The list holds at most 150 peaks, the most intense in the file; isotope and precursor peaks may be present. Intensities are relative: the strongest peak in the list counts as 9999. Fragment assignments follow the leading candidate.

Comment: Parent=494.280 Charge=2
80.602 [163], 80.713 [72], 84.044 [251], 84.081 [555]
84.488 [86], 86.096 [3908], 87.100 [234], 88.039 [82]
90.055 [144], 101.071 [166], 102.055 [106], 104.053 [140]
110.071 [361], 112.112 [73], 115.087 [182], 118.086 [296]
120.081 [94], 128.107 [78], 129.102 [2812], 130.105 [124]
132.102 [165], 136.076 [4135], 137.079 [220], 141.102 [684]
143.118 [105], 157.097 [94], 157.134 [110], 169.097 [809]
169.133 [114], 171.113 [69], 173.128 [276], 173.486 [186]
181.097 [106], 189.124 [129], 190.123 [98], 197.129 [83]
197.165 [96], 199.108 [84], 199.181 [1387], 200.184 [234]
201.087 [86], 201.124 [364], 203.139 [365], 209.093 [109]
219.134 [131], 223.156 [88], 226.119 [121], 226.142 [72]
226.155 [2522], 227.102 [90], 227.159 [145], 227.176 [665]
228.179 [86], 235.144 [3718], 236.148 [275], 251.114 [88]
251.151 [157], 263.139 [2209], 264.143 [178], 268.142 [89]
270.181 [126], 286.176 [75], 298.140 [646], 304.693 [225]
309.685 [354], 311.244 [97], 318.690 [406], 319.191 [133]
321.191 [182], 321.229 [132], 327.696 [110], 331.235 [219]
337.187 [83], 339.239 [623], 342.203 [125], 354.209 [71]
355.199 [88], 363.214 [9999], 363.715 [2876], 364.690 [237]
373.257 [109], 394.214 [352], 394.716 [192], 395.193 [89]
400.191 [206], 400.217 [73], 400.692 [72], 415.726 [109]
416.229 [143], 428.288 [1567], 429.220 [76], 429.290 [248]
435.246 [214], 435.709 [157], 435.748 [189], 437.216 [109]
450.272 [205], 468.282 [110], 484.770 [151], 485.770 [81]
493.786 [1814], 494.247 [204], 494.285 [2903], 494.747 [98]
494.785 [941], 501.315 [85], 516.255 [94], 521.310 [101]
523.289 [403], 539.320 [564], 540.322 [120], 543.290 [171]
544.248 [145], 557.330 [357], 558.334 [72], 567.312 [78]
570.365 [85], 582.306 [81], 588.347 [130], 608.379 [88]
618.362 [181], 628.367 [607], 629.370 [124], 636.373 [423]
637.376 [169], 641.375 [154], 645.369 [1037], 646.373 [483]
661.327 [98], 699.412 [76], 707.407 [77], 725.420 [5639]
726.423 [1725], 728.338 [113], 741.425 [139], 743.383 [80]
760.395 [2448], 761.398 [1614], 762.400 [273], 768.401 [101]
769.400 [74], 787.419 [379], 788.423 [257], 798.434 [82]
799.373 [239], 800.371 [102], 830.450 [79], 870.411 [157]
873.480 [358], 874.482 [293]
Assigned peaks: 84.044 = imm. E-H2O, 84.081 = imm. K-NH3, 86.096 = imm. L/I, 87.100 = imm. L/I isotope, 90.055 = y1, 102.055 = imm. E, 136.076 = imm. Y, 137.079 = imm. Y isotope, 141.102 = internal PA-CO, 169.097 = internal PA, 169.133 = internal VP-CO, 197.129 = internal VP, 199.108 = internal EP-CO, 201.087 = internal AE, 203.139 = y2, 209.093 = internal EP-H2O, 226.155 = internal PK, 227.102 = internal EP, 227.159 = internal PK isotope, 235.144 = a2, 236.148 = a2 isotope, 263.139 = b2, 264.143 = b2 isotope, 298.140 = internal PAE, 331.235 = y3, 337.187 = internal EPK-H2O, 339.239 = internal PKL, 354.209 = y7-H2O++, 355.199 = internal EPK, 363.214 = y7++, 363.715 = y7++ isotope, 395.193 = internal PAEP, 428.288 = y4, 429.290 = y4 isotope, 468.282 = internal EPKL, 523.289 = internal PAEPK, 539.320 = y5-H2O, 540.322 = y5-H2O isotope, 557.330 = y5, 558.334 = y5 isotope, 628.367 = y6, 629.370 = y6 isotope, 636.373 = internal PAEPKL, 637.376 = internal PAEPKL isotope, 707.407 = y7-H2O, 725.420 = y7, 726.423 = y7 isotope, 768.401 = b7-NH3, 769.400 = b7-NH3 isotope
Peptide: YVPAEPKLA, confident, 99%
Formula: C47H74N10O13 | Explained intensity: 62% | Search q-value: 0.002 | Protein match: Large ribosomal subunit protein uL30 (RPL7, P18124) | Position in protein: 82-90

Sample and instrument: Taxon: Homo sapiens. Recorded for this sample: run type: fraction series; strain: SK-N-MC expressing HLA-A*02:01; material: cells; health: Ewing sarcoma; treatment: interferon gamma; dose: 100 IU/mL; time: 24 h; extract: HLA class I peptides (bb7.2 immunoprecipitation); fraction: 4. Data were acquired on peptides that had not been treated with a protease. Run on Orbitrap Fusion, fragmented with HCD.